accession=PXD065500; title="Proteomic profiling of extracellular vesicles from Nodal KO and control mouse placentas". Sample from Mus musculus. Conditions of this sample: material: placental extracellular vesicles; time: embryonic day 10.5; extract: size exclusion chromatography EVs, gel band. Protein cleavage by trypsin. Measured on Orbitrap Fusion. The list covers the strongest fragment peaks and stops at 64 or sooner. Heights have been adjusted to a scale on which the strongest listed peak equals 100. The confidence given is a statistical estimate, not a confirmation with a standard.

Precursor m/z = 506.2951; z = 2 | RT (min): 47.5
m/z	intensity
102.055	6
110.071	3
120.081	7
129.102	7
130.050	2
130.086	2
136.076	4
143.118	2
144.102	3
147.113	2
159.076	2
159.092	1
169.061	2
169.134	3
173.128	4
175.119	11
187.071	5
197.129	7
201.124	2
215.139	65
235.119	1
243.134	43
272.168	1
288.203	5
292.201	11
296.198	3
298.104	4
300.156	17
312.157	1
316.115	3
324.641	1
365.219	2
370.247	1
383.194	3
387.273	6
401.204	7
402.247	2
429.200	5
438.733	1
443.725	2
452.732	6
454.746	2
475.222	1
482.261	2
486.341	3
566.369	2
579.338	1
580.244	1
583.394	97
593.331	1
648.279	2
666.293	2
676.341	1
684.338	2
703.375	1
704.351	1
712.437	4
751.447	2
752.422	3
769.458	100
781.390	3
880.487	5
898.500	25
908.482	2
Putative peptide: LEGEPVVLR
Certainty: 99%
Alternatives: nothing close
Precursor mass error: -0.4 ppm
Explained intensity: 84%
Cleavages seen: 8 of 8
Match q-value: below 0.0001
Protein match: Interleukin-1 receptor type 2 (Il1r2, P27931)
Location: 55-63
Taxon: Mus musculus
Observed mass: 1010.576 Da
Order taken from the database: none
Identified fragments:
102.055	6	imm(E)
110.071	3	?
120.081	7	?
129.102	7	?
130.050	2	?
130.086	2	?
136.076	4	?
143.118	2	?
144.102	3	?
147.113	2	?
159.076	2	internal-EG-CO
159.092	1	?
169.061	2	internal-EG-H2O
169.134	3	internal-PV-CO
173.128	4	?
175.119	11	y1
187.071	5	internal-EG
197.129	7	internal-PV
201.124	2	?
215.139	65	a2
235.119	1	?
243.134	43	b2
272.168	1	?
288.203	5	y2
292.201	11	y5++
296.198	3	internal-PVV
298.104	4	internal-EGE-H2O
300.156	17	b3
312.157	1	?
316.115	3	internal-EGE
324.641	1	?
365.219	2	?
370.247	1	y3-NH3
383.194	3	internal-GEPV
387.273	6	y3
401.204	7	a4
402.247	2	?
429.200	5	b4
438.733	1	?
443.725	2	?
452.732	6	?
454.746	2	?
475.222	1	?
482.261	2	?
486.341	3	y4
566.369	2	y5-NH3
579.338	1	?
580.244	1	?
583.394	97	y5
593.331	1	?
648.279	2	?
666.293	2	?
676.341	1	?
684.338	2	?
703.375	1	?
704.351	1	?
712.437	4	y6
751.447	2	y7-H2O
752.422	3	?
769.458	100	y7
781.390	3	?
880.487	5	y8-H2O
898.500	25	y8
908.482	2	?